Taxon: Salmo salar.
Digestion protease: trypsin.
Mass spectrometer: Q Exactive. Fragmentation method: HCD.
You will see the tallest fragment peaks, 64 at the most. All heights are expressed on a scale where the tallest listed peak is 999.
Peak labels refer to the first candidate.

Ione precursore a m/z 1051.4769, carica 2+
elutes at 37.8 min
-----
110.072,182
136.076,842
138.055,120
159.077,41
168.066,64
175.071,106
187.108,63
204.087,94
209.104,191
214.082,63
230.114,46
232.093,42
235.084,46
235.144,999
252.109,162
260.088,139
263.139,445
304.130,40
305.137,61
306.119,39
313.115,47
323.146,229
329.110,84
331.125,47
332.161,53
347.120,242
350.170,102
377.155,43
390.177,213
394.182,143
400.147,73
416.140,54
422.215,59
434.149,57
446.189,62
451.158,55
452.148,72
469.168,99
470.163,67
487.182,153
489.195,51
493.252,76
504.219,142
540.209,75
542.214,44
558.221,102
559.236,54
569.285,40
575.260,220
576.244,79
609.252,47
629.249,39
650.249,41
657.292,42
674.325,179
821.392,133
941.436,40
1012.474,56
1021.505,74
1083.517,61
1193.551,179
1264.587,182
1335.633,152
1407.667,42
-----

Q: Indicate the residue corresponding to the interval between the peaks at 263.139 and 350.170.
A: The difference is 87.031, which corresponds to serine (S), residue mass 87.032.

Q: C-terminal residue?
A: The residue is tyrosine (Y).

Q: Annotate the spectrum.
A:
y3 +HAY 390.18
y4 +N 504.22
y5 +A 575.26
y6 +V 674.33
y7 +F 821.39
y9 +SL 1021.51
y11 +GD 1193.55
y12 +A 1264.59
y13 +A 1335.63
b2 +YV 263.14
b3 +S 350.17
b6 +SGD 609.25
y6-NH3 657.29
b3-H2O 332.16
a2 235.14
int(SA) 159.08
int(SS) 175.07
int(VS) 187.11
int(HA) 209.10
int(SSG-H2O) 214.08
int(SAA) 230.11
int(SSG) 232.09
int(NH) 252.11
int(SGD) 260.09
int(ANH) 323.15
int(GDSA) 331.13
int(SSGD) 347.12
int(ANHA) 394.18
int(VANH) 422.22
imm H 110.07
imm Y 136.08

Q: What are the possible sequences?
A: YVSSGDSAAAGDSLFVANHAY
Posterior probability: 0.99
Alternatives: none

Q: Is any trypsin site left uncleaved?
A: None.

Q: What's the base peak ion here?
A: m/z 235.144 is labelled a2, which refers to the first 2 residues (YV), charge 1+, minus CO.

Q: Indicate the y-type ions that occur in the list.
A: y3, y4, y5, y6, y7, y9, y11, y12 and y13.

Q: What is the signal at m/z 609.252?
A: The peak at m/z 609.252 belongs to b6, i.e. the first 6 residues (YVSSGD), charge 1+.